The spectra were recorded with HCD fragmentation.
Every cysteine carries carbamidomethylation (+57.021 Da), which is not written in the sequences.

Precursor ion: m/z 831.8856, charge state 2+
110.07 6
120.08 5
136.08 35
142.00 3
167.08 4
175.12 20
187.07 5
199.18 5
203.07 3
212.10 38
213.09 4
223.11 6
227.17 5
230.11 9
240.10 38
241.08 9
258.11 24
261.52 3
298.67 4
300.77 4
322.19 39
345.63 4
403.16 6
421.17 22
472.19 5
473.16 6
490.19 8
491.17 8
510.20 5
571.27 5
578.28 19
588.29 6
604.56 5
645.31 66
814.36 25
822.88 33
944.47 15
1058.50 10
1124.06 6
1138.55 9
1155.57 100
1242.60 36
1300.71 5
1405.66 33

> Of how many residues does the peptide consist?
13 residues long.

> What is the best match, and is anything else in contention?
QEYSPNLWGHEFR [99%]

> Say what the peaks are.
- y1, 175.12
- y2, 322.19
- y4, 588.29
- y5, 645.31
- y7, 944.47
- y8, 1058.50
- y9, 1155.57
- y9^2, 578.28
- y10, 1242.60
- y11, 1405.66
- b2, 258.11
- b3, 421.17
- y4-NH3, 571.27
- y9-NH3, 1138.55
- b2-H2O, 240.10
- b2-NH3, 241.08
- b3-H2O, 403.16
- b4-H2O, 490.19
- b4-NH3, 491.17
- b7-H2O, 814.36
- a2, 230.11
- parent-H2O^2, 822.88
- internal PN, 212.10
- internal WGHE, 510.20
- Imm-H, 110.07
- Imm-F, 120.08
- Imm-Y, 136.08

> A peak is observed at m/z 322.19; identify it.
The peak at m/z 322.19 is assigned to y2, which represents the last 2 residues (FR), charge 1+.

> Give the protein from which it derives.
Ephrin-B3 (EFNB3, Q15768), residues 118 to 130.

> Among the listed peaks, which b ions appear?
b2 and b3.

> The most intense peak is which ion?
Assignment for m/z 1155.57: y9, i.e. the last 9 residues (PNLWGHEFR), charge 1+.